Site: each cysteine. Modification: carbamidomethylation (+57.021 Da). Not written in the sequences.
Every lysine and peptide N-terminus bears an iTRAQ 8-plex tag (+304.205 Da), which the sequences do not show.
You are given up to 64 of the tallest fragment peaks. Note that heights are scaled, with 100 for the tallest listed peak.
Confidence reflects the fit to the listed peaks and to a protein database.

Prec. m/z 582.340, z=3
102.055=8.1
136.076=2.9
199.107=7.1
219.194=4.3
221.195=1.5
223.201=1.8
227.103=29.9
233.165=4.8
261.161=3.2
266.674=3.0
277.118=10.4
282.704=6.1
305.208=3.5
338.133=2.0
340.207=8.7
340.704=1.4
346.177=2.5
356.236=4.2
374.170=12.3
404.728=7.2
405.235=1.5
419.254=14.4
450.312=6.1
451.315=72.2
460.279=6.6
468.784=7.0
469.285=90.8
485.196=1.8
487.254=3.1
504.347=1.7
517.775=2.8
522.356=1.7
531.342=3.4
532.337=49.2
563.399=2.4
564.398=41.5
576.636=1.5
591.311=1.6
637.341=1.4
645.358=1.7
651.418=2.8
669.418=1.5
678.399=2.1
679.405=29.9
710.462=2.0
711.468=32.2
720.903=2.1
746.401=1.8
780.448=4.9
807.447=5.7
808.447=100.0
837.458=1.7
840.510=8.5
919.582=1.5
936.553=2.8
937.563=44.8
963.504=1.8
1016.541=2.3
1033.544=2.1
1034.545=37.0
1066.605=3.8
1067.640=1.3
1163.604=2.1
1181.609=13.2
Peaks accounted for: y1+ (451.315), y2+ (564.398), y2++ (282.704), y3+ (711.468), y3++ (356.236), y4+ (840.510), y5+ (937.563), y5++ (469.285), y6+ (1066.605), b1+ (419.254), b2+ (532.337), b3+ (679.405), b4+ (808.447), b6+ (1034.545), b7+ (1181.609), y5-H2O++ (460.279), b6-H2O+ (1016.541), b7-H2O+ (1163.604), a2+ (504.347), a4+ (780.448), int(EP-CO) (199.107), int(EP) (227.103), int(IF-CO) (233.165), int(IF) (261.161), int(FE) (277.118), int(FEP) (374.170), int(IFEP) (487.254), imm(E) (102.055)
Peptide matches:
1. NIFEPEFLK (prob. 99%)
PTMs: only the fixed ones | Formula: C69[13C]14H129N17[15N]2O21 | Monoisotopic mass: 1744.0021 Da | Backbone bonds with an ion: 8 of 8 | Species: Phaeodactylum tricornutum | Observed mass: 1743.998 Da

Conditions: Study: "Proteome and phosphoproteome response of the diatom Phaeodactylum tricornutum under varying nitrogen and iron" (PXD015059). The sample derives from Phaeodactylum tricornutum. Sample conditions: material: cells. The proteins had been digested by trypsin. Data acquired on LTQ Orbitrap Velos.